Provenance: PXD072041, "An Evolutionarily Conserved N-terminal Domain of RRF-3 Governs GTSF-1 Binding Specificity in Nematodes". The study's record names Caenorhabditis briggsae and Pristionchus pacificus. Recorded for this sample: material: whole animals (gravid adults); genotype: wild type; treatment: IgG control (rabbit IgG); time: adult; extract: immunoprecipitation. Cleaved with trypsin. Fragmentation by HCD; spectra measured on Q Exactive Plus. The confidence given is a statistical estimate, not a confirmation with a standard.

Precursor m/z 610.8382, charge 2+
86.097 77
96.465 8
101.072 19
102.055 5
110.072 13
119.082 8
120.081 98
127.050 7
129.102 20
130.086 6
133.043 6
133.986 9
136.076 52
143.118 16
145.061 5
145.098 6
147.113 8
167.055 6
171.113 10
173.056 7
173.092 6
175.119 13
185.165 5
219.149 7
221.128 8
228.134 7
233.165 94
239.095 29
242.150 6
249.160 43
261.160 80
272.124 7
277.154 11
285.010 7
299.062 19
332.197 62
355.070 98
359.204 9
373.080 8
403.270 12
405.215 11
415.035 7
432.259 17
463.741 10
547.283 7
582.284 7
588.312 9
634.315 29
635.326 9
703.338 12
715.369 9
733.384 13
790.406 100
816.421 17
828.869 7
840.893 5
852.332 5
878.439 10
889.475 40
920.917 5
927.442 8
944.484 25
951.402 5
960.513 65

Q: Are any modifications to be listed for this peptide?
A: None.

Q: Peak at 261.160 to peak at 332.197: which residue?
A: Spacing 71.037 -> alanine (A), residue mass 71.037.

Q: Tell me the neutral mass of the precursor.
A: 1219.662 Da, from (m/z − 1.00728) × 2.

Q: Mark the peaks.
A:
175.119  y1
432.259  y4
547.283  y5
634.315  y6
733.384  y7
790.406  y8
889.475  y9
960.513  y10
261.160  b2
332.197  b3
715.369  y7-H2O
233.165  a2
143.118  int AV-CO
145.061  int DG-CO
171.113  int AV
173.056  int DG
228.134  int AVG
86.097  immonium L/I
120.081  immonium F

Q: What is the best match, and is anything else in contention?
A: FLAVGVSDGTVR
Match confidence: 0.99

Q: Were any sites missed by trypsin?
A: Count: 0.